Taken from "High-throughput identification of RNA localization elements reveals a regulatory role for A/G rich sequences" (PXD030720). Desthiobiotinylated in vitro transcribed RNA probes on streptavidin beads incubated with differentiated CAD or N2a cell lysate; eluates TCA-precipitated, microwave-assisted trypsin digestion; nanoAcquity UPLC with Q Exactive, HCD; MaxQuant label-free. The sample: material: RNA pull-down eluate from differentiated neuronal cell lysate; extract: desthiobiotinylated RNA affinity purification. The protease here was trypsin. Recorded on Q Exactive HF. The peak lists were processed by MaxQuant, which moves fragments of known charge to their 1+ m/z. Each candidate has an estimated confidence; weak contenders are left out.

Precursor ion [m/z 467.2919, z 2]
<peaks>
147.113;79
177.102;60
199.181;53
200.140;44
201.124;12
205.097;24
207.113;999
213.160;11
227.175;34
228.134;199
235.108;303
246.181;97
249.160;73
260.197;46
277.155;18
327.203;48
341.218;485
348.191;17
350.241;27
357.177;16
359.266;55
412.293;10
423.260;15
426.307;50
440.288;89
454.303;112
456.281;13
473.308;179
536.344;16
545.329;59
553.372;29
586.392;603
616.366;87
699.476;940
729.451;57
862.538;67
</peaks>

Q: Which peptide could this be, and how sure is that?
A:
  AYILNLVK - 99%

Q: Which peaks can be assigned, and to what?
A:
ion	m/z
y1	147.113
int(IL-CO)	199.181
int(LN-CO)	200.140
a2	207.113
int(LV)	213.160
int(IL)	227.175
int(LN)	228.134
b2	235.108
y2	246.181
int(YI-CO)	249.160
int(YI)	277.155
int(NLV)	327.203
int(ILN)	341.218
b3	348.191
y6^2	350.241
y3	359.266
y7-NH3^2	423.260
int(LNLV)	440.288
int(ILNL)	454.303
y4-NH3	456.281
y4	473.308
y5	586.392
y6	699.476
y7	862.538

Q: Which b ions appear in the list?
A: b2 and b3.